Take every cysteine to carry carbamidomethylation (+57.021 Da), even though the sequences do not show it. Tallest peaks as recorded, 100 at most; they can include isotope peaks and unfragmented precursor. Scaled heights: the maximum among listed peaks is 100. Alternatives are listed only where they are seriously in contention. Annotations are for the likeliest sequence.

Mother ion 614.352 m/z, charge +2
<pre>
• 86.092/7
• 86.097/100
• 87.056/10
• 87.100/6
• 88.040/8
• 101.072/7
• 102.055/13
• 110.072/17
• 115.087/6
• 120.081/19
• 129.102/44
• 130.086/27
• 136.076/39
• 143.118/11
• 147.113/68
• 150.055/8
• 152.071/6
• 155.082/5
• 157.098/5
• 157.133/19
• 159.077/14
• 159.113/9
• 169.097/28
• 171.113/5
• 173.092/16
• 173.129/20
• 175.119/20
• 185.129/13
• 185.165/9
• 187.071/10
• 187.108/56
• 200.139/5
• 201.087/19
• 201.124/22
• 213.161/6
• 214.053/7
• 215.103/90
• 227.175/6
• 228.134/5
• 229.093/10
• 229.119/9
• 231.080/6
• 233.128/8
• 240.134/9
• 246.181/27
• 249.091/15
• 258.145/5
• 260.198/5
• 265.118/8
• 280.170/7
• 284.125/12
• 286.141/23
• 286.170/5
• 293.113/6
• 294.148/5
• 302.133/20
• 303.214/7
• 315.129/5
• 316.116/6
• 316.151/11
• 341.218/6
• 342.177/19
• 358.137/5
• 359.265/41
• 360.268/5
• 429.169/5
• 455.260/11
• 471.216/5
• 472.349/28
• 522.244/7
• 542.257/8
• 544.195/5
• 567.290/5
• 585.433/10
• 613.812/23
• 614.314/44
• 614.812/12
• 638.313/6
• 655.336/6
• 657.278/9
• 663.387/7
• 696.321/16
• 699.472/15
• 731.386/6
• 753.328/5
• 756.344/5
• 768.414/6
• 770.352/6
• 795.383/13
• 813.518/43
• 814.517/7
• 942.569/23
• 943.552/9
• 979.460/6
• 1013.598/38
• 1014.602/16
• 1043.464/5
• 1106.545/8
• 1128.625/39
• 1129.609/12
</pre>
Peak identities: 147.113 (y1 +K), 246.181 (y2 +V), 359.265 (y3 +L), 472.349 (y4 +I), 585.433 (y5 +I), 699.472 (y6 +N), 813.518 (y7 +N), 942.569 (y8 +E), 1013.598 (y9 +A), 1128.625 (y10 +D), 215.103 (b2 +VD), 286.141 (b3 +A), 756.344 (b7), 129.102 (y1-H2O), 130.086 (y1-NH3), 187.108 (a2), 258.145 (a3), 159.077 (int. DA-CO), 173.092 (int. AE-CO), 185.165 (int. LV-CO), 187.071 (int. DA), 200.139 (int. NI-CO), 201.087 (int. AE), 213.161 (int. LV), 227.175 (int. II), 228.134 (int. NI), 229.093 (int. NN), 315.129 (int. AEN), 316.116 (int. DAE), 341.218 (int. NII), 342.177 (int. NNI), 358.137 (int. ENN), 429.169 (int. AENN), 455.260 (int. NNII), 471.216 (int. ENNI), 86.097 (imm. L/I), 87.056 (imm. N), 88.040 (imm. D), 102.055 (imm. E), 87.100 (imm. L/I 13C), 360.268 (y3 13C), 814.517 (y7 13C), 1014.602 (y9 13C)
Call: VDAENNIILVK (0.99)
Formula: C54H94N14O18
Matched intensity: 59%
Cleavages seen: 10 of 10
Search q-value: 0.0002
Observed mass: 1226.689 Da

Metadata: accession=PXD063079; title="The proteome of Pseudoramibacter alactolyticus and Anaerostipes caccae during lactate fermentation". Species listed for the study: Anaerostipes caccae and Pseudoramibacter alactolyticus. Protein digestion was performed with trypsin. The measurements used Q Exactive as the mass spectrometer and HCD for fragmentation.